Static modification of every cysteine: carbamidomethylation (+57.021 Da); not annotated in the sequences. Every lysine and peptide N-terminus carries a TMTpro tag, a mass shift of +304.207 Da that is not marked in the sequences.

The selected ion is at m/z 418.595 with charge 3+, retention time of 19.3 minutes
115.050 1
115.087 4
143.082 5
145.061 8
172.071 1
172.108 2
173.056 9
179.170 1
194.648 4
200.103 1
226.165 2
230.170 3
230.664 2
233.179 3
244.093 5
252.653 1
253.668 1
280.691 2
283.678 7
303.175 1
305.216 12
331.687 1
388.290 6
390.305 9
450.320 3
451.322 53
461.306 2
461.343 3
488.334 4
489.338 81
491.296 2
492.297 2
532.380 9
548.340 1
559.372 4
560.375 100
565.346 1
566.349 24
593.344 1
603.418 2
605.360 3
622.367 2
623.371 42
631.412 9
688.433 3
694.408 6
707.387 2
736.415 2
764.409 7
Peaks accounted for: 451.322 = y1, 226.165 = y1++, 566.349 = y2, 283.678 = y2++, 623.371 = y3, 694.408 = y4, 489.338 = b2, 560.375 = b3, 631.412 = b4, 688.433 = b5, 548.340 = y2-H2O, 605.360 = y3-H2O, 390.305 = a1, 461.343 = a2, 532.380 = a3, 603.418 = a4, 115.087 = internal AA-CO, 143.082 = internal AA, 145.061 = internal GD-CO, 173.056 = internal GD, 200.103 = internal AAG, 244.093 = internal AGD, 305.216 = cleaved tag
Top hit: LAAAGDK 98%
Molecular formula: C43[13C]14H98N10[15N]4O16 | Backbone bonds with an ion: 5 of 6 | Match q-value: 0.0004 | From protein: Thioredoxin (Txn, P10639) | Position in protein: 15-21 | Organism: Mus musculus | Specificity: one end was not made by the enzyme

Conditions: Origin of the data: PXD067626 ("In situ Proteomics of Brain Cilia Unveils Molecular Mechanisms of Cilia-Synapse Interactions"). Sampled organism(s): Mus musculus. Sample conditions: extract: streptavidin-enriched biotinylated proteins; fraction: fraction 5. Digestion was done with trypsin. Ions fragmented via HCD.